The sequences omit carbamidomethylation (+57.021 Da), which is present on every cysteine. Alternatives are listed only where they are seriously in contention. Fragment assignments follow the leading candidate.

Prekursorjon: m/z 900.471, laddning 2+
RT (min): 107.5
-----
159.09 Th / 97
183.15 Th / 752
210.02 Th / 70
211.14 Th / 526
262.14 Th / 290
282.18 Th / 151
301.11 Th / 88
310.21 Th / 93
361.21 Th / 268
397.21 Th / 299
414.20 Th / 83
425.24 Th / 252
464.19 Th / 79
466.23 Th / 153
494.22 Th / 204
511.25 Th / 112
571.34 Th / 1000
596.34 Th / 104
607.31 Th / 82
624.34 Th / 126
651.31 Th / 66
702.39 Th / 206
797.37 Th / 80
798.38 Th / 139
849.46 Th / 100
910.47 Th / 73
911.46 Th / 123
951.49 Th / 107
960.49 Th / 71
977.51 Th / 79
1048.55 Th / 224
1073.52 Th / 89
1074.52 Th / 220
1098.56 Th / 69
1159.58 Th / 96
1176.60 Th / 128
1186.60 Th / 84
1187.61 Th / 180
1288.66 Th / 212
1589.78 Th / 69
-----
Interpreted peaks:
262.14 → y2 +DK
361.21 → y3 +V
571.34 → y5 +PL
702.39 → y6 +M
849.46 → y7 +F
977.51 → y8 +Q
1048.55 → y9 +A
1176.60 → y10 +Q
211.14 → b2 +PI
282.18 → b3 +A
397.21 → b4 +D
511.25 → b5 +N
624.34 → b6 +L
951.49 → b9 +QAQ
1098.56 → b10 +F
960.49 → y8-NH3
1159.58 → y10-NH3
494.22 → b5-NH3
607.31 → b6-NH3
183.15 → a2
596.34 → a6
301.11 → int ADN
310.21 → int PLV
414.20 → int IADN
425.24 → int PLVD
Best hit: PIADNLQAQFMPLVDK
Chance of being right: 99%
Mods: none
Protein: Type-4 ice-structuring protein LS-12 (AFP4, B5XDA4)
Taxon: Salmo salar
Precursor neutral mass: 1798.927 Da

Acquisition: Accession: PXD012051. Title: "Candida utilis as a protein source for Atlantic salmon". The sample was taken from Salmo salar. Plasma diluted to 40 µg protein, in-solution trypsin digestion, ZipTip C18 cleanup; nanoLC on 50 cm Acclaim PepMap C18 coupled to Q Exactive, DDA top-10 HCD, label-free MS1 quantification with MaxQuant. Sample details: material: blood plasma. Digested with trypsin. Acquisition was done on Q Exactive.